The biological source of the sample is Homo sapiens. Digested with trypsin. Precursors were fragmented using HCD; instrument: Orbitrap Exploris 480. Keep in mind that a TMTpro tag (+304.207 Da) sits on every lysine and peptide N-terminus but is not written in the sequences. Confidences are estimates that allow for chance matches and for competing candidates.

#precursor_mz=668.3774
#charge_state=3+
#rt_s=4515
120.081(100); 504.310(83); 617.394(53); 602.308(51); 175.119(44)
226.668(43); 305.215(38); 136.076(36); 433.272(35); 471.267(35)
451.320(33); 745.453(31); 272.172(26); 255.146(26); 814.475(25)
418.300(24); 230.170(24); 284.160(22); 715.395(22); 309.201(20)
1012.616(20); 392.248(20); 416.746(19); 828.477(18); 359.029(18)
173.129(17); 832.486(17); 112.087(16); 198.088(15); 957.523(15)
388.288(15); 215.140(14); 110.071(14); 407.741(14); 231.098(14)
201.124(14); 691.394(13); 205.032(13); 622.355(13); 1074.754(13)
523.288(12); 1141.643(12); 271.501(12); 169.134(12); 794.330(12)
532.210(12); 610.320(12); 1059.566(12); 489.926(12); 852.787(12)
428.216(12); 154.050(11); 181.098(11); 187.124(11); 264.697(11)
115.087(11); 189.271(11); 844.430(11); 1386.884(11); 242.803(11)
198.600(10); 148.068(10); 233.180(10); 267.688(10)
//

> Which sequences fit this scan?
QALQSLTELLMAQPR (prob. 0.99)

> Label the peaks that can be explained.
immonium R-NH3	112.087
y1	175.119
y2-NH3	255.146
y2	272.172
whole tag	305.215
b1	433.272
y4	471.267
b2	504.310
y5	602.308
b3	617.394
y6	715.395
b4	745.453
b5-H2O	814.475
y7	828.477
b5	832.486
y8	957.523

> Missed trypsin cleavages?
Missed sites: 0.

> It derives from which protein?
Condensin-2 complex subunit D3 (NCAPD3, P42695), residues 598 to 612.

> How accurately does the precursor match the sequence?
Calc. m/z 668.3808, error -5.1 ppm.